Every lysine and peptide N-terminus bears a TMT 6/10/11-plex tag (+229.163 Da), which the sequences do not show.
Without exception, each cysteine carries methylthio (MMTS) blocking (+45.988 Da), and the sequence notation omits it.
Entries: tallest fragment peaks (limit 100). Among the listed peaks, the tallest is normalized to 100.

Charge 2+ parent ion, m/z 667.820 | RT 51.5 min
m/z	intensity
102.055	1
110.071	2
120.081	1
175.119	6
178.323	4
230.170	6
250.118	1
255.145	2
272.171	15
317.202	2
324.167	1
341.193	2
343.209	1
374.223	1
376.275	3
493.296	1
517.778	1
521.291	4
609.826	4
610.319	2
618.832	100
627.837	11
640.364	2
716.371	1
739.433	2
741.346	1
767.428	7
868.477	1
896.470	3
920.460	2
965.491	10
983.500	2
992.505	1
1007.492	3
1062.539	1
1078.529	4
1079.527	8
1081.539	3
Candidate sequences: {"SGFFVES(ph)PR": "99%"}
Modifications: phosphorylation on S7 | Calculated monoisotopic mass: 1333.6271 Da | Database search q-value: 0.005 | Taxon: Mus musculus | Observed mass: 1333.625 Da | Order taken from the database: F4-V5
Interpreted peaks:
imm. E 102.055
imm. F 120.081
y1 175.119
cleaved tag 230.170
y2-NH3 255.145
y2 272.171
b1 317.202
y3-H3PO4 341.193
b2 374.223
a3 493.296
b3 521.291
prec-H3PO4^2 618.832
y6-H3PO4 716.371
a5 739.433
b5 767.428
a6 868.477
b6 896.470
y8-H3PO4 920.460
b7-H3PO4 965.491
b8-H3PO4 1062.539

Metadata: Sample organism: Mus musculus. Conditions of this sample: strain: C57BL/6J; material: quadriceps muscle; extract: TiO2 phosphopeptide enrichment (acetyl-lysine flow-through); sex: female; mixed groups: young, aged, aged + Corylin, pooled reference. Proteins were proteolysed with trypsin. The peptides were measured on Orbitrap Fusion Lumos.